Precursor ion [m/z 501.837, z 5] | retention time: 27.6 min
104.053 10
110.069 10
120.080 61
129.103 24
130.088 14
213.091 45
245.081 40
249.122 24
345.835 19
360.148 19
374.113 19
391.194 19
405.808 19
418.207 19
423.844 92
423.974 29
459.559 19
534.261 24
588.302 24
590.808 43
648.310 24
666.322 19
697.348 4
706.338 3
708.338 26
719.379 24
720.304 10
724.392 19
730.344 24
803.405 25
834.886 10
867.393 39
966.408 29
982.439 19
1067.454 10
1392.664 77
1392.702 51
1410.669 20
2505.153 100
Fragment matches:
y6+: 730.344
y7+ +H: 867.393
y9++ +SL: 534.261
y10++ +L: 590.808
y11++ +D: 648.310
y12+ +P: 1392.664
y14++ +EF: 834.886
b6+: 708.338
b8+ +EE: 966.408
y1-H2O+: 129.103
y1-NH3+: 130.088
p+: 2505.153
M immonium: 104.053
H immonium: 110.069
F immonium: 120.080
Best match: MKFSVDEEFPDLSLHNNHM[+15.9949]AK, probability 90%
Bond coverage: 9 of 20 | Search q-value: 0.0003 | Protein: creatine kinase (ckmb, A0A8C4FDU7) | Precursor neutral mass: 2504.149 Da | Order not fixed by the main ion series: M1-D6, S13-L14, N16-K21

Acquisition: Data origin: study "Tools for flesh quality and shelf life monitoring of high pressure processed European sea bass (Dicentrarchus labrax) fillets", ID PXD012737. In terms of species, the sample is from Dicentrarchus labrax. Recorded for this sample: run type: pooled QC. Digestion: trypsin. These spectra were measured on TripleTOF 5600.